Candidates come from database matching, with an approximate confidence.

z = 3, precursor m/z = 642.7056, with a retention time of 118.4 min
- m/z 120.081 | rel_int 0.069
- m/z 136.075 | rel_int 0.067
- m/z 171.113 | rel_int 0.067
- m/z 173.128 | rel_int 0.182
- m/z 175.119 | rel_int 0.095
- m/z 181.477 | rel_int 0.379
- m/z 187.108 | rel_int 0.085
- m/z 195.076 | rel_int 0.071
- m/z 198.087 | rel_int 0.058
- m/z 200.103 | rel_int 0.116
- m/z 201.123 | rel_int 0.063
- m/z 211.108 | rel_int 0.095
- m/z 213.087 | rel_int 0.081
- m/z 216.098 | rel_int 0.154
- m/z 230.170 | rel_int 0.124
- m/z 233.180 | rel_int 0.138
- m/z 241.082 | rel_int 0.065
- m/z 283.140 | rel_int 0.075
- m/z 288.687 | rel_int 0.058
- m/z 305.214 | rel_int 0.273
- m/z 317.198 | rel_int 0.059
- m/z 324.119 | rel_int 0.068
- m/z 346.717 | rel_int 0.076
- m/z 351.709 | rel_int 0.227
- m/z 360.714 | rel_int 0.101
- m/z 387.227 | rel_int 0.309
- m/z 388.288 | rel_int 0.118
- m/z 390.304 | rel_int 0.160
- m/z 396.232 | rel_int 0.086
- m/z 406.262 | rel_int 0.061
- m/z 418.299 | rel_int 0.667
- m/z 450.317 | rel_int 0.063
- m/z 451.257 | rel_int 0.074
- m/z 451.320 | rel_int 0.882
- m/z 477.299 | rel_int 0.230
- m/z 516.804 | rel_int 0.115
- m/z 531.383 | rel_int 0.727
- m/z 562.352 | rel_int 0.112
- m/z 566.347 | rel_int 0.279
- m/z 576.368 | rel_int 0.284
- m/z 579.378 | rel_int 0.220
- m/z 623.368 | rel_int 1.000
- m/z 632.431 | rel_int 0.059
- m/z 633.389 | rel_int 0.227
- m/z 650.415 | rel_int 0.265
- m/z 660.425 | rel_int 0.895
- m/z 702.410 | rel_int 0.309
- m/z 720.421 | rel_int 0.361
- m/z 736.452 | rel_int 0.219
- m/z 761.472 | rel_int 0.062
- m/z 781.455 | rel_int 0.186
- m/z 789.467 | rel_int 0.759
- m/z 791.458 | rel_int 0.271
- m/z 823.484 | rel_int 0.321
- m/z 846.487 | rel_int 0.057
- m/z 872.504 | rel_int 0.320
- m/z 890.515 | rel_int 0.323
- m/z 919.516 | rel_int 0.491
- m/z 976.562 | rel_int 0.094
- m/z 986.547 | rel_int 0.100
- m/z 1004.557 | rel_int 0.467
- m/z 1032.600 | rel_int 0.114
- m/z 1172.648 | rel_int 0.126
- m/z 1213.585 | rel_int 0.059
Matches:
1) [+304.2071]-ILEETNVSLGDK[+304.2071] (confidence 0.99)
Precursor mass error: -0.9 ppm
Bonds covered: 11 of 11
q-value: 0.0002
Protein: Transport and Golgi organization protein 1 homolog (Mia3, Q8BI84)
Protein positions: 1298-1309
Protein's organism: Mus musculus
Observed mass: 1925.095 Da
Residues the ladder does not order: none
Assigned peaks: y3 623.368; b3 660.425; y1 451.320; b4 789.467; b2 531.383; b1 418.299; b6 1004.557; b5 890.515; y5 823.484; b5-H2O 872.504; y2 566.347; tag ion 305.214; y4 736.452; int SL-CO 173.128; a1 390.304; int TN 216.098; b8-H2O 1172.648; b6-H2O 986.547; a6 976.562; int VS 187.108; int LG 171.113; int SL 201.123; a4 761.472; a3 632.431; int TN-H2O 198.087

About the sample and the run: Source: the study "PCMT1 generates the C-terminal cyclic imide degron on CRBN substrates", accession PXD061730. The study covers Homo sapiens and Mus musculus. The sample: run type: fraction series; material: hippocampus; tmt channels: wild type and Crbn knockout mice (4 each); fraction: 4. Protease for the digest: trypsin. Acquisition: HCD on Orbitrap Eclipse.